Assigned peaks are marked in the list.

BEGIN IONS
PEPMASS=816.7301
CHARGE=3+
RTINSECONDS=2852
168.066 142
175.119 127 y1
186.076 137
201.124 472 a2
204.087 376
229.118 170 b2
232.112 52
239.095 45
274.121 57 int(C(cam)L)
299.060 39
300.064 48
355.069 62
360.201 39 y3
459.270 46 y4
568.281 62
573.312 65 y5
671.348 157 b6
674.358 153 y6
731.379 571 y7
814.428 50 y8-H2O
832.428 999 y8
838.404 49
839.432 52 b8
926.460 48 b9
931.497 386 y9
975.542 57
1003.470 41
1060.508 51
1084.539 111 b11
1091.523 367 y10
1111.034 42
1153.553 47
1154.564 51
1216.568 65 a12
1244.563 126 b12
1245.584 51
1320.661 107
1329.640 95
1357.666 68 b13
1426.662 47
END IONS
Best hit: DITGQRPASGTC(cam)LC(cam)VTGTNVNAR 99%
Modifications: carbamidomethylation on C12 and carbamidomethylation on C14
Elemental formula: C97H166N34O36S2
Theoretical neutral mass: 2447.1645 Da
Precursor mass error: +1.6 ppm
Intensity explained: 72%
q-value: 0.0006
From protein: SH3b domain-containing protein (DPMN_181315, A0A9D4DC42)
Residues: 17-39
Protein's organism: Dreissena polymorpha
Peptide ends: one end was not made by the enzyme
Order not shown by the fragments: D1-I2, T3-R6, P7-A8, G10-T11, N21-A22

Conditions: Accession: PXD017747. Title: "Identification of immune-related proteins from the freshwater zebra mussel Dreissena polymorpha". Origin (species): Dreissena polymorpha. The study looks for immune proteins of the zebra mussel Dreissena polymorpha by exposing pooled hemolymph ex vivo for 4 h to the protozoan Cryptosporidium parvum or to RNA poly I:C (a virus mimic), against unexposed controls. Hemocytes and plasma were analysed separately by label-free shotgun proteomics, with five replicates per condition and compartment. The peptides result from digestion with trypsin. Data acquired on Q Exactive HF.